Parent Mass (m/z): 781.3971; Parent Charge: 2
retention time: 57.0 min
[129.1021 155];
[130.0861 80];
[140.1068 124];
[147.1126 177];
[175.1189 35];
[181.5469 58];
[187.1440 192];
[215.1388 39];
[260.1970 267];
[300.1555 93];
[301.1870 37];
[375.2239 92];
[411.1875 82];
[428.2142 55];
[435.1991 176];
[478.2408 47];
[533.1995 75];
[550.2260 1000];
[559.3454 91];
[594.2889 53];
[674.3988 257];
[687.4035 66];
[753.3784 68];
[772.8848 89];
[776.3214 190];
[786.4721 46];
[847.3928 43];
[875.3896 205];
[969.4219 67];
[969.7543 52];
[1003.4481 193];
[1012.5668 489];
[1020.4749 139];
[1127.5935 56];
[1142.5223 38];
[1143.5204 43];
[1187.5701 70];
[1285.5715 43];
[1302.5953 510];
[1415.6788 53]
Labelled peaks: {"y_1": 147.11, "y_2": 260.20, "y_3": 375.22, "y_4": 559.35, "y_5": 687.40, "y_6": 786.47, "y_8": 1012.57, "y_9": 1127.59, "b_3": 435.20, "b_4": 550.23, "b_6": 776.32, "b_7": 875.39, "b_8": 1003.45, "b_9": 1187.57, "b_9^2": 594.29, "b_10": 1302.60, "b_11": 1415.68, "y_1-18": 129.10, "y_1-17": 130.09, "b_4-17": 533.20, "b_10-17": 1285.57, "a_7": 847.39, "p-17^2": 772.88, "internal K[Propionyl]D": 300.16, "internal QK[Propionyl]D": 428.21, "internal PEVQK[Propionyl]D": 753.38}
Potential peptides:
- RYDDPEVQK[Propionyl]DIK (very likely, 90%)
Mods: propionylation on K9
Calculated mass: 1560.7784 Da
Share of listed intensity explained: 79%
From protein: Stress-70 protein, mitochondrial (HSPA9, P38646)
Species: Homo sapiens
Residues the ladder does not order: R1-D3, P5-E6

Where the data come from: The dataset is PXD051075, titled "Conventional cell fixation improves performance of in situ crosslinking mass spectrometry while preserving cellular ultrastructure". The study's record names Escherichia coli and Homo sapiens. Conditions of this sample: strain: A549; material: cells; treatment: no fixation; dose: 1 mM labeling reagent; time: 30 min labeling; medium: Ham's F-12K with 10% FBS. Protease for the digest: trypsin. The measurements used Orbitrap Eclipse as the mass spectrometer and HCD for fragmentation.